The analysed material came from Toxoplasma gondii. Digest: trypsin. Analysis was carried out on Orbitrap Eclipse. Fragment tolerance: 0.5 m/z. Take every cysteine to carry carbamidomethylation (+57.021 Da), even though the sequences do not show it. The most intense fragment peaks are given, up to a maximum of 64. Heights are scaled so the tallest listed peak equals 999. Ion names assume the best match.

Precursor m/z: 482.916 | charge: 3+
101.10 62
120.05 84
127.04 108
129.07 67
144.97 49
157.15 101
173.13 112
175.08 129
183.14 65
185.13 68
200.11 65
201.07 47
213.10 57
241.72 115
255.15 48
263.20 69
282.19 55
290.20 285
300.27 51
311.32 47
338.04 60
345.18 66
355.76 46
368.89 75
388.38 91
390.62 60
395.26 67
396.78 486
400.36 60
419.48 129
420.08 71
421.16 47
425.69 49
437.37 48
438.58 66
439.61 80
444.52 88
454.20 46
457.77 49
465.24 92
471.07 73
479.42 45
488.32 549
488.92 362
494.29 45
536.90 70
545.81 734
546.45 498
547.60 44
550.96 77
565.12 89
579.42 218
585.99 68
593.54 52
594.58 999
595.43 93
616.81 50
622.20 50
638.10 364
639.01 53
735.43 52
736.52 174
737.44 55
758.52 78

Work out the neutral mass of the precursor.
Applying (m/z − 1.00728) × 3 yields 1445.726 Da.

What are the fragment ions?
{"immonium F": 120.05, "y_1-18": 157.15, "b_2": 173.13, "y_1": 175.08, "y_6^2+": 388.38, "y_10^3+": 396.78, "y_3": 419.48, "b_5-18": 454.20, "y_8^2+": 488.32, "y_9^2+": 545.81, "y_10^2+": 594.58, "y_11^2+": 638.10}

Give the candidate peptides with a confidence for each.
GDSPDSITVRPFR
Estimated probability: 99%